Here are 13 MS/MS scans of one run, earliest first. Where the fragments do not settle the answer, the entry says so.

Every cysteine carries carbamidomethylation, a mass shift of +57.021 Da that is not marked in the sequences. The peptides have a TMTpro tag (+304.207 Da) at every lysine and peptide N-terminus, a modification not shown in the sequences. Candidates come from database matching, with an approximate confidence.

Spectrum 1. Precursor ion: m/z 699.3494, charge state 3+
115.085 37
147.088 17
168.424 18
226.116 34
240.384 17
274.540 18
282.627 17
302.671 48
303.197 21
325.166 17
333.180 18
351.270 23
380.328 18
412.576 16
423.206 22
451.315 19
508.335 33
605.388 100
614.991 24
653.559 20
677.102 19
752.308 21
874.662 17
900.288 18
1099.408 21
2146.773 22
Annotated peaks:
451.32  y1
508.34  y2
605.39  y3
303.20  y3 2+
Proposed sequence: AM[Oxidation]STTSISS[Phospho]PQPGK
Match probability: 0.15
Could also be: AM[Oxidation]S[Phospho]TTSISSPQPGK, 0.15; AM[Oxidation]ST[Phospho]TSISSPQPGK, 0.10; AM[Oxidation]STTS[Phospho]ISSPQPGK, 0.10
These differ only in where the modification sits.

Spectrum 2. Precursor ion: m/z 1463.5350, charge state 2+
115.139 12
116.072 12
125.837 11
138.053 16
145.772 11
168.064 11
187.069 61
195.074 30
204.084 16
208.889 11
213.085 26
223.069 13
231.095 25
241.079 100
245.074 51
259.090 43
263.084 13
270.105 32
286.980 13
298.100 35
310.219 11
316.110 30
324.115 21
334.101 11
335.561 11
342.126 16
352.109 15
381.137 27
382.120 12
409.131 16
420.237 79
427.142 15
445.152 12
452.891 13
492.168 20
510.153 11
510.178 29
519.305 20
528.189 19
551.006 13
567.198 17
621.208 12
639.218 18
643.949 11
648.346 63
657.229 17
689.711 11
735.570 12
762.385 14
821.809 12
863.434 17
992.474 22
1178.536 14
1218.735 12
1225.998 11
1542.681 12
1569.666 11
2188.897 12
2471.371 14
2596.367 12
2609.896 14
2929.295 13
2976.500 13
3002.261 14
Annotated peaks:
263.08  y2
420.24  b1
519.31  b2
648.35  b3
762.39  b5
863.43  b6
992.47  b7
1178.54  b9
245.07  y2-H2O
298.10  int(EGE-H2O)
316.11  int(EGE)
445.15  int(EEGE)
Proposed sequence: DVEGGTEGEGT[Phospho]EEGEETEGEEEED
Match probability: 0.45
Could also be: DVEGGTEGEGTEEGEET[Phospho]EGEEEED, 0.45
These differ only in where the modification sits.

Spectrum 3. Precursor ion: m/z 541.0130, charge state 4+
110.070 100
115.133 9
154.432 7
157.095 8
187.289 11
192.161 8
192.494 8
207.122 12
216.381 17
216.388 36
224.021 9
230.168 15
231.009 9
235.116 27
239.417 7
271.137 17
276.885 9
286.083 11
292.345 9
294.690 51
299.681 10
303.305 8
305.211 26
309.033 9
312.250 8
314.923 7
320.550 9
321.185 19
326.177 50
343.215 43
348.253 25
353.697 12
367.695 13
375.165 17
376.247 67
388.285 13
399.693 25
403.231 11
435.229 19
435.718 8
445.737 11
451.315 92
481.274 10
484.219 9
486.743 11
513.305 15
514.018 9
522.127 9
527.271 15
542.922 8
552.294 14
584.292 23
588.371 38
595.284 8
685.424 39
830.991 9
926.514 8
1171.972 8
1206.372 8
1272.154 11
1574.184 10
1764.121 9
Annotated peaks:
451.32  y1
588.37  y2
294.69  y2 2+
685.42  y3
343.22  y3 2+
376.25  b1
513.31  b2
375.17  b4-H3PO4 2+
348.25  a1
157.10  int(VG)
207.12  int(PH-CO)
235.12  int(PH)
271.14  int(GVN)
110.07  imm H
305.21  intact tag
Proposed sequence: AHS[Phospho]S[Phospho]M[Oxidation]VGVNLPHK
Match probability: 0.99
Elemental formula: C75[13C]14H149N21[15N]4O30P2S; Precursor mass error: -10.2 ppm; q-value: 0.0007; Order not fixed by the main ion series: S3-L10

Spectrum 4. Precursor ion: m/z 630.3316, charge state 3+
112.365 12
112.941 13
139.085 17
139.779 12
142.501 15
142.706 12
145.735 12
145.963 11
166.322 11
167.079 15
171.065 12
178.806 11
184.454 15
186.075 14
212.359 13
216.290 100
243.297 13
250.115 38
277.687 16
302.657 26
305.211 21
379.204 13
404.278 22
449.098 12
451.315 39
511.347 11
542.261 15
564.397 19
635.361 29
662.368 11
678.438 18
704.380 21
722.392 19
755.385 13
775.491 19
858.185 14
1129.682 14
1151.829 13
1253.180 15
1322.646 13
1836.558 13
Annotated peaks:
451.32  y1
564.40  y2
678.44  y3
775.49  y4
404.28  b1
635.36  b4
722.39  b5
704.38  b5-H2O
305.21  intact tag
Proposed sequence: VSGSSQS[Phospho]PPNLK
Match probability: 0.98
Elemental formula: C66[13C]14H136N17[15N]4O28P; Precursor mass error: -11.8 ppm; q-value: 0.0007; Order not fixed by the main ion series: S2-S4, Q6-P8

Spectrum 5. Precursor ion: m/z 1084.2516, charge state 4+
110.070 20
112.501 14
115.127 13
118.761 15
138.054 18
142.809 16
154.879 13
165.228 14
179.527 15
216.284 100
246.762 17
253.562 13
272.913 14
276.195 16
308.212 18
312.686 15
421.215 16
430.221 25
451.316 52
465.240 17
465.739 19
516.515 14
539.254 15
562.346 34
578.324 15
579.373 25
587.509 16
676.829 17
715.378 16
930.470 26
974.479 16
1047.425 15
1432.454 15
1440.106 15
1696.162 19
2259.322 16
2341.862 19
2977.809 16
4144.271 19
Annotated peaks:
451.32  y1
579.37  y2
465.24  b1
578.32  b2
715.38  b3
430.22  b5 2+
930.47  b6
465.74  b6 2+
539.25  b7 2+
562.35  y2-NH3
421.22  b5-H2O 2+
110.07  imm H
Proposed sequence: CIHSGAM[Oxidation]PQNY[Phospho]QDSLGHEVIVNNQCSTNSLQK
Match probability: 0.20
Could also be: CIHSGAM[Oxidation]PQNYQDS[Phospho]LGHEVIVNNQCSTNSLQK, 0.20; CIHSGAM[Oxidation]PQNYQDSLGHEVIVNNQCS[Phospho]TNSLQK, 0.20; CIHSGAM[Oxidation]PQNYQDSLGHEVIVNNQCSTNS[Phospho]LQK, 0.15
These differ only in where the modification sits.

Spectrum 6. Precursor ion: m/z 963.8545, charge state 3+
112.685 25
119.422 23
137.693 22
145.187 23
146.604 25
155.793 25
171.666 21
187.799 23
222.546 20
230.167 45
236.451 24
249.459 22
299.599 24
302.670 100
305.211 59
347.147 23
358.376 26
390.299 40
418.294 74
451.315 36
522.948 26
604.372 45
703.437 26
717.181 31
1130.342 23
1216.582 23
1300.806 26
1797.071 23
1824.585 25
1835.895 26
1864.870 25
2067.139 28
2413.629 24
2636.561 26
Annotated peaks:
451.32  y1
418.29  b1
604.37  b2
703.44  b3
390.30  a1
Proposed sequence: LWVHGLSKEQAS[Phospho]ASGAQK
Match probability: 0.20
Could also be: LWVHGLSKEQASAS[Phospho]GAQK, 0.20; LWVHGLS[Phospho]KEQASASGAQK, 0.20
These differ only in where the modification sits.

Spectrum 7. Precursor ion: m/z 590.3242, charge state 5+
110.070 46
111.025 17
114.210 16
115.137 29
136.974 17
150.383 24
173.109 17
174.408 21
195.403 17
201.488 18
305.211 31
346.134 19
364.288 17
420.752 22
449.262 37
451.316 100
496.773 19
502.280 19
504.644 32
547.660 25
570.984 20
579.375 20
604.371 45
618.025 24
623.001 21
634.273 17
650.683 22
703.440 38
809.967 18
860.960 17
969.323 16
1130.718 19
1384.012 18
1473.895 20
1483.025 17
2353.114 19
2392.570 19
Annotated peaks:
451.32  y1
579.38  y2
604.37  b2
703.44  b3
420.75  b4 2+
449.26  b5 2+
110.07  imm H
305.21  intact tag
Proposed sequence: LWVHGLSKEQTSVS[Phospho]GAQK
Match probability: 0.45
Could also be: LWVHGLSKEQTS[Phospho]VSGAQK, 0.20; LWVHGLSKEQT[Phospho]SVSGAQK, 0.15; LWVHGLS[Phospho]KEQTSVSGAQK, 0.10
These differ only in where the modification sits.

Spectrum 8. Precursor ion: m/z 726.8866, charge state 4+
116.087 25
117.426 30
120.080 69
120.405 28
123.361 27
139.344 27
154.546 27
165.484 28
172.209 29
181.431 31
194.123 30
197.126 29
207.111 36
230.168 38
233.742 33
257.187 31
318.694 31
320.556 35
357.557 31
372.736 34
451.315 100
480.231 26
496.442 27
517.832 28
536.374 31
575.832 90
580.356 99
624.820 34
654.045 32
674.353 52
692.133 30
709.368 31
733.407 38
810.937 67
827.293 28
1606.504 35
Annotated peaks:
451.32  y1
580.36  y2
624.82  b5 2+
674.35  b6 2+
575.83  b5-H3PO4 2+
709.37  b7-NH3 2+
120.08  imm F
Proposed sequence: S[Phospho]TQKDVSQSSISFQIEK
Match probability: 0.45
Could also be: ST[Phospho]QKDVSQSSISFQIEK, 0.40
These differ only in where the modification sits.

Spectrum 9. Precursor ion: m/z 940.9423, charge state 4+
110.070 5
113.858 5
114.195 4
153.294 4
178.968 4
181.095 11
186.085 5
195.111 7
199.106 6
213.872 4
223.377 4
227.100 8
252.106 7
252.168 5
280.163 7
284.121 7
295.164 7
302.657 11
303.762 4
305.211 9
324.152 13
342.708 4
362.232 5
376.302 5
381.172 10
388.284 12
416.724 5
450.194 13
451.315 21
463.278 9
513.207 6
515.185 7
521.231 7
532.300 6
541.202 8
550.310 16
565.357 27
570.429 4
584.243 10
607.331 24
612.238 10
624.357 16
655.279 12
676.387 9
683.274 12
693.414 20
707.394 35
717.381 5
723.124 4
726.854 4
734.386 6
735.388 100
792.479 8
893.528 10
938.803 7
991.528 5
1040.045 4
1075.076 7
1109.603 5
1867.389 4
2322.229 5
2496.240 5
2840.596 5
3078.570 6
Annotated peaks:
451.32  y1
565.36  y2
693.41  y3
792.48  y4
893.53  y5
1109.60  y7
362.23  b1
463.28  b2
550.31  b3
607.33  b4
735.39  b5
676.39  y3-NH3
991.53  y6-NH3
532.30  b3-H2O
717.38  b5-H2O
707.39  a5
186.09  int(GQ)
195.11  int(PP)
199.11  int(PE-CO)
227.10  int(PE)
252.11  int(NH)
284.12  int(PEG)
324.15  int(PPE)
381.17  int(PPEG)
515.19  int(PEGCA)
541.20  int(PPEGC)
612.24  int(PPEGCA)
110.07  imm H
305.21  intact tag
Proposed sequence: GTSGQPPEGCAAPT[Phospho]VIVS[Phospho]NHNLTDTVQNK
Match probability: 0.85
Elemental formula: C140[13C]14H254N40[15N]4O58P2S; Precursor mass error: -11.3 ppm; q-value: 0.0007; Order not fixed by the main ion series: P6-L22, T23-D24

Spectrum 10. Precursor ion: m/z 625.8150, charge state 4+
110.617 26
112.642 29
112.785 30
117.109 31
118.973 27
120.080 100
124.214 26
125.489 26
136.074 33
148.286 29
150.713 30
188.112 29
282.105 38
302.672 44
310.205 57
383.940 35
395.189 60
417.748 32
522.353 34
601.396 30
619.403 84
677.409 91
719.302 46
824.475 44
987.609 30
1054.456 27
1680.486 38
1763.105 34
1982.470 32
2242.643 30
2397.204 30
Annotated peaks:
522.35  y2
619.40  y3
310.21  y3 2+
677.41  b4
824.48  b5
601.40  y3-H2O
120.08  imm F
136.07  imm Y
Proposed sequence: LTSAFPDSLY[Phospho]ECLPAK
Match probability: 0.50
Could also be: LTSAFPDS[Phospho]LYECLPAK, 0.40
These differ only in where the modification sits.

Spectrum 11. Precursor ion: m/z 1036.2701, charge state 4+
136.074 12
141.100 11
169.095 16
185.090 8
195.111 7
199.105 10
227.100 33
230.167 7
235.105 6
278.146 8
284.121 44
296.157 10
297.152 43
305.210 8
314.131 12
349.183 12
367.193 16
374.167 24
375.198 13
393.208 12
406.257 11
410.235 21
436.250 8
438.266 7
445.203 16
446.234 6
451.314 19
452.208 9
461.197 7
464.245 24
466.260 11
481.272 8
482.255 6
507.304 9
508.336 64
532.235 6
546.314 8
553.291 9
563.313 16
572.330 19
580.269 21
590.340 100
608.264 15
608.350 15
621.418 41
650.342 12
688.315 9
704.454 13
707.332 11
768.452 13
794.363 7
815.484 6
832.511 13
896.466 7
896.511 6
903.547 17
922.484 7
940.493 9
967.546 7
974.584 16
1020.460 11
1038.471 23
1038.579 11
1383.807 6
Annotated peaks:
451.31  y1
508.34  y2
621.42  y3
768.45  y4
896.51  y5
967.55  y6
1038.58  y7
406.26  b1
507.30  b2
688.32  b3
704.45  y4-CH4SO
832.51  y5-CH4SO
903.55  y6-CH4SO
974.58  y7-CH4SO
1383.81  y11-CH4SO
590.34  b3-H3PO4
1038.47  b7-H2O
278.15  int(PPT-H2O)
284.12  int(PAD)
296.16  int(PPT)
297.15  int(PAQ)
314.13  int(SPE)
367.19  int(PPTA)
374.17  int(PEF)
393.21  int(PPPT)
410.24  int(PAQL)
445.20  int(PEFA)
452.21  int(PADPA)
461.20  int(SPEF)
464.25  int(PPPTA)
466.26  int(PPTAV)
481.27  int(PAQLA)
553.29  int(PPTAVS)
563.31  int(PPPTAV)
580.27  int(PADPAQ)
608.26  int(PEFAY)
707.33  int(PEFAYV)
136.07  imm Y
305.21  intact tag
Proposed sequence: TTT[Phospho]PPSSPPPTAVSPEFAYVPADPAQLAAQM[Oxidation]LGK
Match probability: 0.45
Could also be: TTTPPSS[Phospho]PPPTAVSPEFAYVPADPAQLAAQM[Oxidation]LGK, 0.30; TTTPPS[Phospho]SPPPTAVSPEFAYVPADPAQLAAQM[Oxidation]LGK, 0.10
These differ only in where the modification sits.

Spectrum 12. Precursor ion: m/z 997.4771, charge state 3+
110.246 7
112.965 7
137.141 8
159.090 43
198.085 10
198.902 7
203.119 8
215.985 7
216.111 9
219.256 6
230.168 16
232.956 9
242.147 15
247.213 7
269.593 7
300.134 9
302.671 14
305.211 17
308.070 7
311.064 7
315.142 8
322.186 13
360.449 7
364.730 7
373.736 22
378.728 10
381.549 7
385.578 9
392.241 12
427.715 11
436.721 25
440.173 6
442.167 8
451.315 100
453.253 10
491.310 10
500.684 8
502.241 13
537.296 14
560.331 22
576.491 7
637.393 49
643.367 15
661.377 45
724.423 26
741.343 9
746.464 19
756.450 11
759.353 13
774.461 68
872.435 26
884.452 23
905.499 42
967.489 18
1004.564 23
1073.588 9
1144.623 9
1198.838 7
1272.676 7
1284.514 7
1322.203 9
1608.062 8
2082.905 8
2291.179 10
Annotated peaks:
451.32  y1
637.39  y2
724.42  y3
884.45  y4
392.24  b1
491.31  b2
759.35  b4
872.44  b5
967.49  y5-CH4SO
560.33  b3-H3PO4
661.38  b4-H3PO4
741.34  b4-H2O
774.46  b5-H3PO4
905.50  b6-H3PO4
1004.56  b7-H3PO4
242.15  int(LQ)
308.07  int(M[Oxidation]C)
315.14  int(WQ)
159.09  imm W
305.21  intact tag
Proposed sequence: SVS[Phospho]TLMVSALQSGWQM[Oxidation]CSWK
Match probability: 0.90
Could also be: SVST[Phospho]LMVSALQSGWQM[Oxidation]CSWK, 0.05
These differ only in where the modification sits.
Elemental formula: C115[13C]14H207N28[15N]4O40PS3; Precursor mass error: -10.1 ppm; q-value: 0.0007; Order not fixed by the main ion series: S3-T4, M6-M16

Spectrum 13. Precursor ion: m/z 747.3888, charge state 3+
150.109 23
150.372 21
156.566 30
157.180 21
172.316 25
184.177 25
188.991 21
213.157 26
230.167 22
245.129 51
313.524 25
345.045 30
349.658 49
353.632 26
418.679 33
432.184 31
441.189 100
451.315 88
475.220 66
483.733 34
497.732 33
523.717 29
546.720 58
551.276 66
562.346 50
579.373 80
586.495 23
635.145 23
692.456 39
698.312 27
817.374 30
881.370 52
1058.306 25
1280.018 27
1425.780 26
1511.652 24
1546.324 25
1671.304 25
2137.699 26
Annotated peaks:
451.32  y1
579.37  y2
692.46  y3
551.28  b2
698.31  b3
562.35  y2-NH3
881.37  b5-H3PO4
Proposed sequence: MDM[Oxidation]S[Phospho]NIVLMLIQK
Match probability: 0.98
Elemental formula: C82[13C]14H169N18[15N]4O29PS3; Precursor mass error: -10.3 ppm; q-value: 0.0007; Order not fixed by the main ion series: M1-D2, S4-L10

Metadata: The sample was prepared from Homo sapiens. Obese participants were followed before and 3 and 6 months after bariatric surgery, and compared with normal-weight controls. Sperm and seminal fluid proteomes and phosphoproteomes were measured with TMT labelling. The digesting enzyme was trypsin. Spectra were recorded on Q Exactive using HCD fragmentation.